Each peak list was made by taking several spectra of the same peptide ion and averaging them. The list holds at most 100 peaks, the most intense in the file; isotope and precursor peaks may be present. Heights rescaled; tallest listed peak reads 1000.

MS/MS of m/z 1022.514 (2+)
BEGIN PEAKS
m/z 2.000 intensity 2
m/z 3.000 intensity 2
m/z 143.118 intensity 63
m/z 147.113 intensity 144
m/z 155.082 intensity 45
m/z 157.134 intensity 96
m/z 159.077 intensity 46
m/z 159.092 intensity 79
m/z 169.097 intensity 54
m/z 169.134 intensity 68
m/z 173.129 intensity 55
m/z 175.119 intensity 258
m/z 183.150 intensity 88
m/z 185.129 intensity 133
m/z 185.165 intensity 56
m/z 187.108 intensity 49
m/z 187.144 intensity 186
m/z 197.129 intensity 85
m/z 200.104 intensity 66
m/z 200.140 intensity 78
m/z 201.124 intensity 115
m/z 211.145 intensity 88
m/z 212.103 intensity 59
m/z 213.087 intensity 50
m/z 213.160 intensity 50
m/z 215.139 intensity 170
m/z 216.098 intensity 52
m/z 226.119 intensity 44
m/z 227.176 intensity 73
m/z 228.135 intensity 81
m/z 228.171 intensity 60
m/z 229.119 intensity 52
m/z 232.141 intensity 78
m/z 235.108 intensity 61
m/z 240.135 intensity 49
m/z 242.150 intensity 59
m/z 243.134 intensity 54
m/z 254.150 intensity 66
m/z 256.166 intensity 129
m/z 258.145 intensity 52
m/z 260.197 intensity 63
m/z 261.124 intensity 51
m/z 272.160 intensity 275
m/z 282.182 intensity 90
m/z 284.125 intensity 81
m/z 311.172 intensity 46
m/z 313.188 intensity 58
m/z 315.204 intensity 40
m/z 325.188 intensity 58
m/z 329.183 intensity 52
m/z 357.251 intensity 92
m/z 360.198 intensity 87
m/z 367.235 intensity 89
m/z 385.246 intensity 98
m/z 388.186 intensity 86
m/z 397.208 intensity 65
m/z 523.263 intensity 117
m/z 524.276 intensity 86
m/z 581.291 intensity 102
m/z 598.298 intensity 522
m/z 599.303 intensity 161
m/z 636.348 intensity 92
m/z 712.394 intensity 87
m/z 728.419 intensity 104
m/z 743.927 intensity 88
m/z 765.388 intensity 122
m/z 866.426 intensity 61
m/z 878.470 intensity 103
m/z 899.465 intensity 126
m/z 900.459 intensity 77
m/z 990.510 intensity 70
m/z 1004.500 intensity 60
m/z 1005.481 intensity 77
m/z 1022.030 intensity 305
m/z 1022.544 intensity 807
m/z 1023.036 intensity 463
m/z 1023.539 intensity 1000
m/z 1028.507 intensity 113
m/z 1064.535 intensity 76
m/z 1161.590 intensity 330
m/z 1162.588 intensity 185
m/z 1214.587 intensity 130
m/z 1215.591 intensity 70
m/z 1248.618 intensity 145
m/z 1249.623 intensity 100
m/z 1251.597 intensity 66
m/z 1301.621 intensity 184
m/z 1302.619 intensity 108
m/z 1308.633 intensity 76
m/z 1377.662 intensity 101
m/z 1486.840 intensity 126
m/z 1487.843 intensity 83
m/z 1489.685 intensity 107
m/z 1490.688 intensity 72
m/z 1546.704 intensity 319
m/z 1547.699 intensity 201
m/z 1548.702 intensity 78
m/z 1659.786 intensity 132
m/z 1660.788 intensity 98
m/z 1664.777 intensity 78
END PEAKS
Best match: TIGLLGGMSWESTIPYYR [very strong, 99%]
Mods: none
Explained intensity: 33%
Species: Escherichia coli
Labelled peaks:
mz,ion
159.092,W immonium
175.119,y1
187.144,a2
197.129,b2-18
215.139,b2
228.135,int(LGG)
254.150,b3-18
272.160,b3
357.251,a4
367.235,b4-18
385.246,b4
598.298,y4
599.303,y4 isotope
899.465,y7
900.459,y7 isotope
1028.507,y8
1214.587,y9
1215.591,y9 isotope
1301.621,y10
1302.619,y10 isotope
1489.685,y12
1490.688,y12 isotope
1546.704,y13
1547.699,y13 isotope
1548.702,y13 2nd isotope
1659.786,y14
1660.788,y14 isotope

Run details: The analysed material came from Escherichia coli. Acquired with HCD fragmentation.